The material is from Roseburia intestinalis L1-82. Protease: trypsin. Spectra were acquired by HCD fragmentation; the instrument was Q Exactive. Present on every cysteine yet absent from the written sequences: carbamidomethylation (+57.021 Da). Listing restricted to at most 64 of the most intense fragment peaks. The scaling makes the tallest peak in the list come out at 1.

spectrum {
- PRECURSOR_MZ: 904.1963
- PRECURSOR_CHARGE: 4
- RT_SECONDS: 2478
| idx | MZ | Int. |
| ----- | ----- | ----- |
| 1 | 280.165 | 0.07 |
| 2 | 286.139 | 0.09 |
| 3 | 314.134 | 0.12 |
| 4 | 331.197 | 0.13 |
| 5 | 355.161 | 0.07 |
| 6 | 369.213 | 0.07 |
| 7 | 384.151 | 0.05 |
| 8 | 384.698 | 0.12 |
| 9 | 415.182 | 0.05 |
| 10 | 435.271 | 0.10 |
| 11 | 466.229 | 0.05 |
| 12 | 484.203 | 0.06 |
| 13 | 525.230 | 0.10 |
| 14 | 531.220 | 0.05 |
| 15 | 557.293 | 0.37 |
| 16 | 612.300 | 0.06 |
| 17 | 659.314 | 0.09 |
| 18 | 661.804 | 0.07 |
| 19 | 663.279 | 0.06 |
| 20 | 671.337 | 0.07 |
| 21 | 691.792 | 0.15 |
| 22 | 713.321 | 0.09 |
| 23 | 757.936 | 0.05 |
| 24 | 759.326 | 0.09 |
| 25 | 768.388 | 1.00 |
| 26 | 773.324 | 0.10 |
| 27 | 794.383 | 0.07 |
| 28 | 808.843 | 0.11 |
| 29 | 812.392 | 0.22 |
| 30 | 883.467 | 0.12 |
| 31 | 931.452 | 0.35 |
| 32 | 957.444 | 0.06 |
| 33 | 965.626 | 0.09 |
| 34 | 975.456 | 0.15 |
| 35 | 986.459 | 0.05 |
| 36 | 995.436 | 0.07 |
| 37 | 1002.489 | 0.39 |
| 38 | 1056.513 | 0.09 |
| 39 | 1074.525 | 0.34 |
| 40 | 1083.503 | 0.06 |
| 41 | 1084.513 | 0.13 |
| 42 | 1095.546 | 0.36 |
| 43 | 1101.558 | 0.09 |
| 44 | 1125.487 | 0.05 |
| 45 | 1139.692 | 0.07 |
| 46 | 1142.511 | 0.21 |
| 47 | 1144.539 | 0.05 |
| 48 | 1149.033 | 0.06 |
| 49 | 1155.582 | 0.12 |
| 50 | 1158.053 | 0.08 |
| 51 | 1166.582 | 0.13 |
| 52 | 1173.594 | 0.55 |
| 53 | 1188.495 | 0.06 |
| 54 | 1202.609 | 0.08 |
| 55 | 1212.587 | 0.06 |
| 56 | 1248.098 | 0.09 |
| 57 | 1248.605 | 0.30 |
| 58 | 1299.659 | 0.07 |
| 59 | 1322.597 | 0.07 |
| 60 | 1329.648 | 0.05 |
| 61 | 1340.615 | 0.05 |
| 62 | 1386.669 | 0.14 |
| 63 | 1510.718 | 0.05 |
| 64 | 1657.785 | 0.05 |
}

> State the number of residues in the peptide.
32 residues.

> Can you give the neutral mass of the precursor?
3612.756 Da, which is the difference m/z − 1.00728 multiplied by 4.

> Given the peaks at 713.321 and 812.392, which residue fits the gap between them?
The interval measures 99.071 and matches valine (V), residue mass 99.068.

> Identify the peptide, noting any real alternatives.
ELGFEHVYVVPEQEKPDGNFPTVAYPNPESPK
Certainty: 99%

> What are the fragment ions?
{"331.197": "y3", "557.293": "y5", "671.337": "y6", "768.388": "y7", "384.698": "y7(2+)", "931.452": "y8", "466.229": "y8(2+)", "1002.489": "y9", "1101.558": "y10", "1202.609": "y11", "1299.659": "y12", "1056.513": "y28(3+)", "713.321": "b6", "812.392": "b7", "975.456": "b8", "1074.525": "b9", "1173.594": "b10", "1084.513": "b19(2+)", "1158.053": "b20(2+)", "794.383": "b7-H2O", "957.444": "b8-H2O", "1155.582": "b10-H2O", "1510.718": "b13-NH3", "1248.098": "b22-H2O(2+)", "314.134": "int PES", "355.161": "int PEQ", "369.213": "int PTVA", "384.151": "int PDGN", "484.203": "int PEQE", "525.230": "int PNPES", "531.220": "int PDGNF", "612.300": "int PEQEK"}

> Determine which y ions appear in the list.
y3, y5, y6, y7, y8, y9, y10, y11, y12 and y28.

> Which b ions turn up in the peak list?
b6, b7, b8, b9, b10, b19 and b20.